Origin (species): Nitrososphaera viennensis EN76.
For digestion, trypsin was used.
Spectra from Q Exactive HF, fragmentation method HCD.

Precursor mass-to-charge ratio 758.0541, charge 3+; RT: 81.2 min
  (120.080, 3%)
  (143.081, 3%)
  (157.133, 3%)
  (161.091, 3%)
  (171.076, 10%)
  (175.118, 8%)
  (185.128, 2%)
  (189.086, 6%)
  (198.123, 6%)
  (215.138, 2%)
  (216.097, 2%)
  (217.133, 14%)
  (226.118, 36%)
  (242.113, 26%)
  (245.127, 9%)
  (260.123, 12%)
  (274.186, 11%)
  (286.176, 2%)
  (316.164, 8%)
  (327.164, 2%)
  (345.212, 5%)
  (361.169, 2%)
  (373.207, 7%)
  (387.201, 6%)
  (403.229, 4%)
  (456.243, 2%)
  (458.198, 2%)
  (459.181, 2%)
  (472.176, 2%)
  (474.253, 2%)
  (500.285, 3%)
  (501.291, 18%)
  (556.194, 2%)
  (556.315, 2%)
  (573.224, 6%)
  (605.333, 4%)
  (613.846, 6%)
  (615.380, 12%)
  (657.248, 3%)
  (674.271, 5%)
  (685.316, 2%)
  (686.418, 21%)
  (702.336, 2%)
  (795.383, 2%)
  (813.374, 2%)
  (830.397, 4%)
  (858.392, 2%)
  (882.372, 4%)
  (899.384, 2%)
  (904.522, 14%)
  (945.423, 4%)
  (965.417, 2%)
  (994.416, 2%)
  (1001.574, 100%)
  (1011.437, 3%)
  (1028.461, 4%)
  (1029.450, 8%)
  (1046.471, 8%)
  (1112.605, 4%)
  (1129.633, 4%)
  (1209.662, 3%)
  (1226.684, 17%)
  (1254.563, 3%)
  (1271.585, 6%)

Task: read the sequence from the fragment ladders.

The precursor appears at m/z 758.0541 with charge 3+; its neutral mass is 2271.140 Da.

For the y series, read from the C-terminus and start from water plus a proton (19.018):
y1 175.118: +156.100 = R
y2 274.186: +99.068 = V
y3 403.229: +129.043 = E
y5 615.380: +212.151 = a mass that would fit L/I + V
y6 686.418: +71.038 = A
y8 904.522: +218.104 = a mass that would fit A + F
y9 1001.574: +97.052 = P
y10 1129.633: +128.059 = Q
y11 1226.684: +97.051 = P
From the last y ion to the intact peptide (MH+): 1045.46 = an unread stretch

b series, read from the N-terminus, starting from a proton (1.007):
b2 189.086: +188.079 = a mass that would fit G + M, or S + T
b3 260.123: +71.037 = A
b4 373.207: +113.084 = L/I
b5 474.253: +101.046 = T
b7 702.336: +228.083 = a mass that would fit M + P, or N + N
b8 830.397: +128.061 = Q
b9 945.423: +115.026 = D
b10 1046.471: +101.048 = T
b12 1271.585: +225.114 = a mass that would fit P + Q

Putting the steps together: [188.079]ALT[228.083]QDTPQP[218.104]A[212.151]EVR. This is not a full sequence. I and L are not distinguished.

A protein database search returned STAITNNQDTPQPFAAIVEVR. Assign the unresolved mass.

The gap of 188.079 is ST, calculated 188.080.
The gap of 228.083 is NN, calculated 228.086.
The gap of 218.104 is FA, calculated 218.106.
The gap of 212.151 is IV, calculated 212.152.
Peptide mass: 2271.150 Da (calculated).

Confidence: confident
Fragment ions:
| m/z | ion |
|---|---|
| 120.08 | immonium F |
| 143.08 | int AA |
| 157.13 | int AI-CO |
| 161.09 | a2 |
| 171.08 | b2-H2O |
| 175.12 | y1 |
| 185.13 | int AI |
| 189.09 | b2 |
| 198.12 | int PQ-CO |
| 215.14 | int IT |
| 216.10 | int TN |
| 217.13 | int PF-CO |
| 226.12 | int PQ |
| 242.11 | b3-H2O |
| 245.13 | int PF |
| 260.12 | b3 |
| 274.19 | y2 |
| 286.18 | int TAI |
| 316.16 | int PFA |
| 327.16 | int TPQ |
| 345.21 | a4 |
| 373.21 | b4 |
| 387.20 | int PFAA |
| 403.23 | y3 |
| 456.24 | b5-H2O |
| 458.20 | int TNNQ |
| 459.18 | int NQDT |
| 472.18 | int NNQD |
| 474.25 | b5 |
| 500.29 | int PFAAI |
| 501.29 | y9^2 |
| 556.32 | y10-H2O^2 |
| 605.33 | y11-NH3^2 |
| 613.85 | y11^2 |
| 615.38 | y5 |
| 685.32 | b7-NH3 |
| 686.42 | y6 |
| 702.34 | b7 |
| 813.37 | b8-NH3 |
| 830.40 | b8 |
| 904.52 | y8 |
| 945.42 | b9 |
| 1001.57 | y9 |
| 1028.46 | b10-H2O |
| 1029.45 | b10-NH3 |
| 1046.47 | b10 |
| 1112.61 | y10-NH3 |
| 1129.63 | y10 |
| 1209.66 | y11-NH3 |
| 1226.68 | y11 |
| 1254.56 | b12-NH3 |
| 1271.59 | b12 |